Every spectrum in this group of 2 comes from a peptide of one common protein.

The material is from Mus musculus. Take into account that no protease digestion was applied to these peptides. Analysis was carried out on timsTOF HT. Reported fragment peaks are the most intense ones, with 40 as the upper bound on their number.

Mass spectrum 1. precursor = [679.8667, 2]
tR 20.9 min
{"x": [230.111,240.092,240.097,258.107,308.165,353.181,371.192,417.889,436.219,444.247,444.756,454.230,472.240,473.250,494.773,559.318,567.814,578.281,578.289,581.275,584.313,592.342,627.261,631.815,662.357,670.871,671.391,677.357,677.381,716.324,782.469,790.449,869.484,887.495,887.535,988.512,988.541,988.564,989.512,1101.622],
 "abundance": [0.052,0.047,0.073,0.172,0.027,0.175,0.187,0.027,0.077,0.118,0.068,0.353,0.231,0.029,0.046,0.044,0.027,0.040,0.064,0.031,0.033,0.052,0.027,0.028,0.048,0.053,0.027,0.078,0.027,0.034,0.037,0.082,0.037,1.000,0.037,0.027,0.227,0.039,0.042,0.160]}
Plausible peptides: {"EQLTPLVRSAGTS": 0.99}
Peak assignments: 230.111 = a2, 240.097 = b2-H2O, 258.107 = b2, 353.181 = b3-H2O, 371.192 = b3, 444.247 = y9++, 454.230 = b4-H2O, 472.240 = b4, 494.773 = y10++, 567.814 = b11-H2O++, 578.289 = y6, 677.357 = y7, 869.484 = y9-H2O, 887.495 = y9, 988.541 = y10, 1101.622 = y11

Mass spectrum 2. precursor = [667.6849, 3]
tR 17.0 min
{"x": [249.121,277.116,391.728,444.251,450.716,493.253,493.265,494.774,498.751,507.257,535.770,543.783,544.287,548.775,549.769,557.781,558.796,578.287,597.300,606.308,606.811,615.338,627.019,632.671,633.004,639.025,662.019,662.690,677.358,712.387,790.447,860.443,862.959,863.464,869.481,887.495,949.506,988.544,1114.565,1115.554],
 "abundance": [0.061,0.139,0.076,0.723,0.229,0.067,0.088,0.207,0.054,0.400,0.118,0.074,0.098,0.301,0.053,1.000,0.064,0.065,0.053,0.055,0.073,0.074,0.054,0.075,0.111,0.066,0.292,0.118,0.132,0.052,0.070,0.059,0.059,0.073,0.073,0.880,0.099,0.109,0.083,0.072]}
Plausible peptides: {"FEKTHEQLTPLVRSAGTS": 0.99}
Peak assignments: 249.121 = a2, 277.116 = b2, 444.251 = y9++, 450.716 = b7++, 494.774 = y10++, 498.751 = b8-NH3++, 507.257 = b8++, 548.775 = b9-H2O++, 557.781 = b9++, 578.287 = y6, 597.300 = b10-H2O++, 606.308 = b10++, 606.811 = b10++ isotope, 615.338 = y12++, 662.019 = precursor-NH3+++, 677.358 = y7, 712.387 = b12++, 790.447 = y8, 862.959 = y16++, 863.464 = y16++ isotope, 869.481 = b15++, 887.495 = y9, 988.544 = y10, 1114.565 = b9

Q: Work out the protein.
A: Apolipoprotein A-II (Apoa2, P09813).

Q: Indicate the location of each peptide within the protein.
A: FEKTHEQLTPLVRSAGTS (65-82), EQLTPLVRSAGTS (70-82).

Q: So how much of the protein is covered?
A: Together they cover 18 out of 102 residues (18%).